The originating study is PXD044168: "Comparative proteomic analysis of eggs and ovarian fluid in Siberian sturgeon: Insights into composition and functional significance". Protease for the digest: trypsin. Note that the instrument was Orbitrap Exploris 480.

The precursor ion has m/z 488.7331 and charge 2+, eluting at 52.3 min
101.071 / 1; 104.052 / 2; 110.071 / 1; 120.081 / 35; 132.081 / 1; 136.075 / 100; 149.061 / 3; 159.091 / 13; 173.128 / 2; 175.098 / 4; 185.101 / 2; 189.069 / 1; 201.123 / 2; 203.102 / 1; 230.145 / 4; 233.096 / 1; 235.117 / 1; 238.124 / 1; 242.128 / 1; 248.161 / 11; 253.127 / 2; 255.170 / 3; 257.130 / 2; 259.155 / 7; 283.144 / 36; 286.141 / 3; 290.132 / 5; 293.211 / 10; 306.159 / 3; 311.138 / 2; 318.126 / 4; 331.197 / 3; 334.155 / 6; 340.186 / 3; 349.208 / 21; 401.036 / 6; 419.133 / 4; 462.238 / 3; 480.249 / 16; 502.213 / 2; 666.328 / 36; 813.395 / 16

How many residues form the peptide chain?
Its length is 7 residues.

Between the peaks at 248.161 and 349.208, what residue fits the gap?
The distance between the peaks is 101.047, which fits the residue mass of threonine (T), 101.048.

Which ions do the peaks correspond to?
104.052 [M immonium], 120.081 [F immonium], 136.075 [Y immonium], 159.091 [W immonium], 203.102 [internal TT], 233.096 [internal MT], 248.161 [y2], 283.144 [a2], 290.132 [internal WM-CO], 306.159 [internal FW-CO], 311.138 [b2], 318.126 [internal WM], 331.197 [y3-H2O], 334.155 [internal FW], 349.208 [y3], 462.238 [y4-H2O], 480.249 [y4], 666.328 [y5], 813.395 [y6]

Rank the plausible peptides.
* YFWMTTK (0.99)

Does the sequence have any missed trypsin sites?
Missed sites: 0.

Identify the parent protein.
ZP-domain containing protein Ig-like domain-containing protein (AOXY_G4408, A0AAD8LT28, Acipenser oxyrinchus), residues 36 to 42.

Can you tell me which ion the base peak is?
At m/z 136.075 the ion is Y immonium, which denotes the immonium ion of tyrosine.